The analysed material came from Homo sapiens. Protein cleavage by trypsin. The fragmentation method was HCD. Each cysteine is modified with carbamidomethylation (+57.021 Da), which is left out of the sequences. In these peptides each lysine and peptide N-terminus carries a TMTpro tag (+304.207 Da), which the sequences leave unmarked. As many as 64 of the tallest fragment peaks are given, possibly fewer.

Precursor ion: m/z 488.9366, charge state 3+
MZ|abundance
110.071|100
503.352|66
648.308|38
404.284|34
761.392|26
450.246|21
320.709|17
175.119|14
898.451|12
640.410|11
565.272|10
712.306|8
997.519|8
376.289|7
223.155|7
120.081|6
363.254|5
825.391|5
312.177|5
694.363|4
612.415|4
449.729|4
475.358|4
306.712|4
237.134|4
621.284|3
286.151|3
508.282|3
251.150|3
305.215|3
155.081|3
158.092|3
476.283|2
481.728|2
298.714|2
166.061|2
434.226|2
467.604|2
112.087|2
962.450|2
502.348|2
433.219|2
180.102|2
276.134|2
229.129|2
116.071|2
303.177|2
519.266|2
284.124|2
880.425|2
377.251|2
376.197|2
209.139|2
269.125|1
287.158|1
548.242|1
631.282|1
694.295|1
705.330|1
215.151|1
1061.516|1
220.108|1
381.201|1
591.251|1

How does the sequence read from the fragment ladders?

The neutral mass of the precursor (m/z 488.9366, 3+) is 1463.788 Da.

y ladder from the C-terminus, baseline water + proton = 19.018:
y1 175.119: +156.101 = R
y2 303.177: +128.058 = Q
y3 450.246: +147.069 = F
y4 565.272: +115.026 = D
y5 712.306: +147.034 = M(+15.99)
y6 825.391: +113.085 = L/I
y7 962.450: +137.059 = H
y8 1061.516: +99.066 = V
The last y ion falls 403.28 short of MH+, which corresponds to V with the terminal +304.21

From a start of one proton (1.007), the b ions read from the N-terminal end:
b1 404.284: +403.277 = V with the terminal +304.21
b2 503.352: +99.068 = V
b3 640.410: +137.058 = H

We match the spectrum to VVHIM(ox)DFQR, calculated mass 1463.788 Da. Caveat: nothing in these steps tells L from I.

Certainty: firm, 99%
Fragment ions:
110.07 → Imm-H
503.35 → b2
648.31 → y5-CH4SO
404.28 → b1
761.39 → y6-CH4SO
450.25 → y3
320.71 → b3^2
175.12 → y1
898.45 → y7-CH4SO
640.41 → b3
565.27 → y4
712.31 → y5
997.52 → y8-CH4SO
376.29 → a1
223.16 → internal HI-CO
120.08 → Imm-F
825.39 → y6
612.42 → a3
449.73 → y7-CH4SO^2
475.36 → a2
237.13 → internal VH
286.15 → y2-NH3
508.28 → b6^2
251.15 → internal HI
305.22 → tag ion
158.09 → y1-NH3
481.73 → y7^2
467.60 → precursor-CH4SO^3
112.09 → Imm-R-NH3
962.45 → y7
433.22 → y3-NH3
276.13 → internal FQ
303.18 → y2
377.25 → b4^2
209.14 → internal VH-CO
548.24 → y4-NH3
694.30 → y5-H2O
1061.52 → y8